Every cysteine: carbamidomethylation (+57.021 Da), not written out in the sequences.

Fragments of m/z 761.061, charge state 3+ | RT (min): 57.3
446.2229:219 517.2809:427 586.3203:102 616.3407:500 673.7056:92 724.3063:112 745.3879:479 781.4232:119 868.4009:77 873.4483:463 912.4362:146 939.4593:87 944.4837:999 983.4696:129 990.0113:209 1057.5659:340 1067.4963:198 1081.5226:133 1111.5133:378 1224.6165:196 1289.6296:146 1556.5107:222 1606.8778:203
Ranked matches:
1. STLTDSLVAAAGIIAQEVAGDVR with an aluminium ion in place of three protons (+23.958 Da); the site is not settled	0.40
Fragment matches: 944.4837 y9, 616.3407 y6, 745.3879 y7, 873.4483 y8, 517.2809 y5, 1111.5133 b12, 1057.5659 y10, 1224.6165 b13, 912.4362 b9, 983.4696 b10, 724.3063 b7-H2O

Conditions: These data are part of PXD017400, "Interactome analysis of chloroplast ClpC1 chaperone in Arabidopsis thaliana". The sample is from Arabidopsis thaliana. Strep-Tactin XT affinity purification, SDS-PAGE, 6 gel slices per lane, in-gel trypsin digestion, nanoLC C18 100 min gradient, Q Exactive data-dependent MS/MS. Enzyme: trypsin. For these measurements the instrument was Q Exactive.